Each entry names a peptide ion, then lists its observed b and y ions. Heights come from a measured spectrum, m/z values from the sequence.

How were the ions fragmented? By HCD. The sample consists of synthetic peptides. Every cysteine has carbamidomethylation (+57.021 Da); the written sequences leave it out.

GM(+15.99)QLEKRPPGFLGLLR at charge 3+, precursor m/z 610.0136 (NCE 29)
175.119 19 y1
205.064 30 b2
286.200 1 y5(2+)
288.203 1 y2
333.123 31 b3
430.226 9 b7(2+)
436.771 2 y8(2+)
446.207 10 b4
458.309 11 y4
478.753 2 b8(2+)
485.298 22 y9(2+)
555.790 1 b10(2+)
563.348 39 y10(2+)
571.393 6 y5
575.249 5 b5
627.396 94 y11(2+)
629.324 1 b11(2+)
685.866 2 b12(2+)
691.917 100 y12(2+)
714.377 3 b13(2+)
718.461 2 y6
748.459 95 y13(2+)
770.919 6 b14(2+)
775.482 2 y7
812.488 93 y14(2+)
827.461 4 b15(2+)
859.445 5 b7
872.535 4 y8
969.588 15 y9

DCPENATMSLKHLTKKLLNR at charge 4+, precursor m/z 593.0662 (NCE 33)
175.119 30 y1
276.065 33 b2
402.246 8 y3
493.329 5 y8(2+)
515.330 6 y4
561.859 13 y9(2+)
623.368 5 y16(3+)
625.906 6 y10(2+)
643.425 6 y5
666.382 8 y17(3+)
698.733 100 y18(3+)
725.964 10 y12(2+)
791.485 13 y13(2+)
842.009 21 y14(2+)
872.568 8 y7
877.527 12 y15(2+)
934.549 33 y16(2+)
999.070 9 y17(2+)
1122.711 6 y9

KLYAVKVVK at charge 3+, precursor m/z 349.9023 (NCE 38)
147.113 100 y1
173.128 1 y3(2+)
237.176 1 y4(2+)
242.186 7 b2
246.181 78 y2
286.710 1 y5(2+)
322.229 2 y6(2+)
345.250 36 y3
403.760 2 y7(2+)
405.250 9 b3
473.345 19 y4
476.287 12 b4
572.413 6 y5
575.355 4 b5
643.450 10 y6
703.450 1 b6
802.519 1 b7
806.513 3 y7

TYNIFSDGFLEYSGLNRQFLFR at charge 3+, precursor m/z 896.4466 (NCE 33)
175.119 12 y1
265.118 31 b2
322.187 2 y2
379.161 33 b3
492.245 6 b4
619.344 2 y10(2+)
639.314 3 b5
700.875 14 y11(2+)
710.398 3 y5
765.397 4 y12(2+)
821.939 9 y13(2+)
895.473 4 y14(2+)
923.984 89 y15(2+)
981.497 15 y16(2+)
1025.013 60 y17(2+)
1098.547 100 y18(2+)
1155.089 23 y19(2+)
1212.111 29 y20(2+)

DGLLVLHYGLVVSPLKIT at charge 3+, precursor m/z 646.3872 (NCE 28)
120.066 21 y1
173.056 4 b2
233.150 6 y2
286.140 30 b3
286.194 38 y5(2+)
329.710 30 y6(2+)
361.245 14 y3
379.245 9 y7(2+)
399.224 19 b4
428.779 2 y8(2+)
474.329 5 y4
484.764 15 b9(2+)
498.292 12 b5
541.306 31 b10(2+)
571.381 88 y5
590.840 34 b11(2+)
611.376 3 b6
640.374 16 b12(2+)
658.413 100 y6
663.893 11 y12(2+)
683.890 13 b13(2+)
720.435 16 y13(2+)
732.417 2 b14(2+)
748.435 6 b7
757.482 62 y7
769.969 29 y14(2+)
826.511 40 y15(2+)
853.006 3 b16(2+)
856.550 12 y8
883.053 3 y16(2+)
909.548 26 b17(2+)
911.499 6 b8
968.520 27 b9
1026.656 4 y10
1081.604 80 b10
1180.672 50 b11
1189.719 3 y11
1279.741 10 b12
1366.773 4 b13

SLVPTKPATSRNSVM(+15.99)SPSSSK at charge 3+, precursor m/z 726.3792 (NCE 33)
147.113 4 y1
201.123 87 b2
234.145 6 y2
300.192 12 b3
321.177 6 y3
408.209 1 y4
505.262 15 y5
592.294 8 y6
692.330 2 y13(2+)
727.849 3 y14(2+)
739.329 3 y7
776.375 94 y15(2+)
836.938 2 b16(2+)
840.423 16 y16(2+)
890.947 11 y17(2+)
939.473 100 y18(2+)
989.007 6 y19(2+)
1551.743 6 y15

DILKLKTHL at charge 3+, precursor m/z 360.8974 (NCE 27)
132.102 5 y1
229.118 9 b2
235.652 1 b4(2+)
249.655 1 y4(2+)
269.161 9 y2
306.197 2 y5(2+)
342.202 1 b3
370.208 5 y3
370.245 35 y6(2+)
426.787 100 y7(2+)
470.297 1 b4
475.295 4 b8(2+)
483.329 5 y8(2+)
498.303 10 y4
583.381 1 b5
611.388 29 y5
739.482 7 y6
852.567 1 y7

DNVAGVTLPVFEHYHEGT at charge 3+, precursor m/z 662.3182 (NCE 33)
120.066 4 y1
230.077 100 b2
306.130 1 y3
329.146 25 b3
400.183 4 b4
443.188 7 y4
457.204 2 b5
510.215 2 y8(2+)
559.749 1 y9(2+)
606.252 5 y5
608.275 38 y10(2+)
664.817 7 y11(2+)
715.341 4 y12(2+)
743.311 6 y6
793.386 2 y14(2+)
828.904 2 y15(2+)
872.353 3 y7
1019.422 9 y8
1118.490 4 y9
1215.543 40 y10
1328.627 2 y11
1429.675 1 y12

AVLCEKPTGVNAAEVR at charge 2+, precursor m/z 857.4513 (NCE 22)
175.119 6 y1
274.187 14 y2
284.197 4 b3
444.228 6 b4
571.320 9 y11(2+)
573.270 22 b5
659.347 4 y6
701.365 19 b6
715.856 23 y13(2+)
758.416 3 y7
772.398 43 y14(2+)
821.933 5 y15(2+)
899.466 3 b8
1013.537 100 y10
1055.555 3 b10
1141.632 19 y11
1270.675 9 y12
1430.706 5 y13
1440.715 14 b14
1539.784 4 b15

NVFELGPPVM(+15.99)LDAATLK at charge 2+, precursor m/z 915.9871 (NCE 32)
147.113 9 y1
214.119 100 b2
260.197 9 y2
361.187 76 b3
361.245 11 y3
432.282 7 y4
489.270 2 y9(2+)
490.230 60 b4
503.319 25 y5
537.797 8 y10(2+)
586.323 99 y11(2+)
603.314 10 b5
614.834 12 y12(2+)
618.346 12 y6
660.335 12 b6
671.376 4 y13(2+)
731.430 12 y7
878.465 12 y8
977.534 5 y9
1074.586 24 y10
1100.544 1 b10
1171.639 99 y11
1213.629 2 b11
1228.661 81 y12
1341.745 20 y13
1470.787 8 y14
1617.856 3 y15